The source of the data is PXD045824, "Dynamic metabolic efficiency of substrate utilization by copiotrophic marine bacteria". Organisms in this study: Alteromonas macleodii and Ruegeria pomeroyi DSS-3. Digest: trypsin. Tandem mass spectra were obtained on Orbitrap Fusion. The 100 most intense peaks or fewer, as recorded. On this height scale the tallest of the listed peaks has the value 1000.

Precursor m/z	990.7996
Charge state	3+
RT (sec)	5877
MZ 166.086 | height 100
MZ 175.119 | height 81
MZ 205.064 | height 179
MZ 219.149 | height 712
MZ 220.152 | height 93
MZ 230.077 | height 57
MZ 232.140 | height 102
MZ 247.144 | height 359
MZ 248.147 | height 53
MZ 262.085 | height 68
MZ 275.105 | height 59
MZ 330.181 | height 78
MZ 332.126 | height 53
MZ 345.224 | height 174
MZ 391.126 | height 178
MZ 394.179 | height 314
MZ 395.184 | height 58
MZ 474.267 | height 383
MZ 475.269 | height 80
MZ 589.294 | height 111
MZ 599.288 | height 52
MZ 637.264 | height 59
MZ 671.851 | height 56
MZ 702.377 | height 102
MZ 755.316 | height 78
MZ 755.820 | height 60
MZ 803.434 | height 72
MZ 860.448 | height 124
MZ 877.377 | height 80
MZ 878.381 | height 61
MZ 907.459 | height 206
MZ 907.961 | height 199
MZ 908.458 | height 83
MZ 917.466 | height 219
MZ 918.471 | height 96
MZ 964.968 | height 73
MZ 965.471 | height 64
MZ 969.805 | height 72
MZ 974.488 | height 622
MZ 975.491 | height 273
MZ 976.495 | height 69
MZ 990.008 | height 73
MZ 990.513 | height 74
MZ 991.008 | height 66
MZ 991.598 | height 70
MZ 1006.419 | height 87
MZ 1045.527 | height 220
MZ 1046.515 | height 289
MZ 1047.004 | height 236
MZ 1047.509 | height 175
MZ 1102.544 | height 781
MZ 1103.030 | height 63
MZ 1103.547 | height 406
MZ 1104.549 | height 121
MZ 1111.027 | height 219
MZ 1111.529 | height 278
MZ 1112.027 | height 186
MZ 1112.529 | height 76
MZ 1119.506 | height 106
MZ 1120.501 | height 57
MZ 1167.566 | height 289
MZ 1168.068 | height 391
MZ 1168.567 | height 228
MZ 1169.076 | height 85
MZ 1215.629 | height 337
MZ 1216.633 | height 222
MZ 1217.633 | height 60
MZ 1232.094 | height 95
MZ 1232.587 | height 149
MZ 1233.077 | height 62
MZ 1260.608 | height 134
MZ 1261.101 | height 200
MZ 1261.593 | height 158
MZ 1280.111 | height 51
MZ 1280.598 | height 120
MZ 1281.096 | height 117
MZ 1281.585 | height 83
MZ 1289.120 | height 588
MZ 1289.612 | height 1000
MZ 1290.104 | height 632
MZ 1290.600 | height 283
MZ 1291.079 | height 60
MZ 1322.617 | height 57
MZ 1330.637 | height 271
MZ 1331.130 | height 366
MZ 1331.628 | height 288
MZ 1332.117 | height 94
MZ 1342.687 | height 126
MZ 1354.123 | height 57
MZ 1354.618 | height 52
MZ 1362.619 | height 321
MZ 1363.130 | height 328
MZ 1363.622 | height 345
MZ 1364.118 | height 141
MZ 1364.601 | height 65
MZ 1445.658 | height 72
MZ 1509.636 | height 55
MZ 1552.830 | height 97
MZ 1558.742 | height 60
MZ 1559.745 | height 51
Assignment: FVM[Oxidation]GGELEYDRVNNDLGAGGGTLDEIGR (high, 99%)
Mods: oxidation on M3
Mass error: -1.9 ppm
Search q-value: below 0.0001
Source protein: Outer membrane protein, putative (SPO2133, Q5LRJ4)
Location: 70-97
Protein's organism: Ruegeria pomeroyi
Measured neutral mass: 2969.377 Da
Order taken from the database: F1-V2, R11-V12, N13-D15, G21-T22
Ion assignments: 1289.612 (y25++ M+1), 1102.544 (y12+), 219.149 (a2+), 1290.104 (y25++ M+2), 974.488 (y10+), 1289.120 (y25++), 1103.547 (y12+ M+1), 1168.068 (y22++ M+1), 474.267 (y4+), 1331.130 (y26-CH4SO++ M+1), 247.144 (b2+), 1363.622 (y26++ M+2), 1215.629 (y13+), 1363.130 (y26++ M+1), 1362.619 (y26++), 394.179 (b3+), 1046.515 (y20++), 1167.566 (y22++), 1331.628 (y26-CH4SO++ M+2), 1290.600 (y25++ M+3), 1111.529 (y21++ M+1), 975.491 (y10+ M+1), 1330.637 (y26-CH4SO++), 1168.567 (y22++ M+2), 1216.633 (y13+ M+1), 1045.527 (y11+), 1111.027 (y21++), 917.466 (y9+), 907.459 (y18++), 1261.101 (y24++ M+1), 907.961 (y18++ M+1), 1112.027 (y21++ M+2), 205.064 (M[Oxidation]G internal), 391.126 (M[Oxidation]GGE internal), 345.224 (y3+), 1261.593 (y24++ M+2), 1232.587 (y23++ M+1), 1364.118 (y26++ M+3), 1260.608 (y24++), 860.448 (y8+), 1104.549 (y12+ M+2), 1280.598 (y25-NH3++), 1281.096 (y25-NH3++ M+1), 589.294 (y5+), 232.140 (y2+), 702.377 (y6+), 918.471 (y9+ M+1), 1232.094 (y23++), 220.152 (a2+ M+1), 1169.076 (y22++ M+3), 908.458 (y18++ M+2), 175.119 (y1+), 475.269 (y4+ M+1), 330.181 (b3-CH4SO+), 1112.529 (y21++ M+3), 964.968 (y19++), 976.495 (y10+ M+2), 262.085 (M[Oxidation]GG internal), 965.471 (y19++ M+1), 1558.742 (y16+), 1217.633 (y13+ M+2), 637.264 (b6+), 395.184 (b3+ M+1), 1354.123 (y26-NH3++), 230.077 (ND internal), 248.147 (b2+ M+1), 1354.618 (y26-NH3++ M+1), 1559.745 (y16+ M+1), 1280.111 (y25-H2O++)